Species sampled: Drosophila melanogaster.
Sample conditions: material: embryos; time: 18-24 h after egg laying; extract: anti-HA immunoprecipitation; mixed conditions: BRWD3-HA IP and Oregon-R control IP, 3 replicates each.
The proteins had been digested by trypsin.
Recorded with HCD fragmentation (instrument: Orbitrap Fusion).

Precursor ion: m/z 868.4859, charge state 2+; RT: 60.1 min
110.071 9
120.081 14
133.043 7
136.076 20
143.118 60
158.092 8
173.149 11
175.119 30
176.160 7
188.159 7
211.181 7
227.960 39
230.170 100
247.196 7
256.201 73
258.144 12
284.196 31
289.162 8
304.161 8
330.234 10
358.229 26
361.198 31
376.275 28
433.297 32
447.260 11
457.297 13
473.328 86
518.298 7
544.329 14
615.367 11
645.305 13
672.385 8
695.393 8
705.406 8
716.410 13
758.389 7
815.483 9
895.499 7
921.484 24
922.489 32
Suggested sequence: [TMT6plex]-QVSATVPEFDGK[TMT6plex] 99%
Chemical formula: C72[13C]8H128N16[15N]2O24 | Theoretical neutral mass: 1734.9558 Da | Precursor mass error: +0.8 ppm | Explained intensity: 37% | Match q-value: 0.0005 | Protein: SD06908p (Q8T3T8) | Protein positions: 156-167 | Protein's organism: Drosophila melanogaster | Neutral mass: 1734.957 Da | Residues whose order the peaks leave open: P7-E8, F9-D10
Fragment ions: 376.275 [y1 +K[TMT6plex]] | 433.297 [y2 +G] | 695.393 [y4 +FD] | 921.484 [y6 +PE] | 358.229 [b1 +[TMT6plex]-Q] | 457.297 [b2 +V] | 544.329 [b3 +S] | 615.367 [b4 +A] | 716.410 [b5 +T] | 815.483 [b6 +V] | 330.234 [a1] | 258.144 [int. VSA] | 120.081 [F immonium] | 230.170 [intact tag]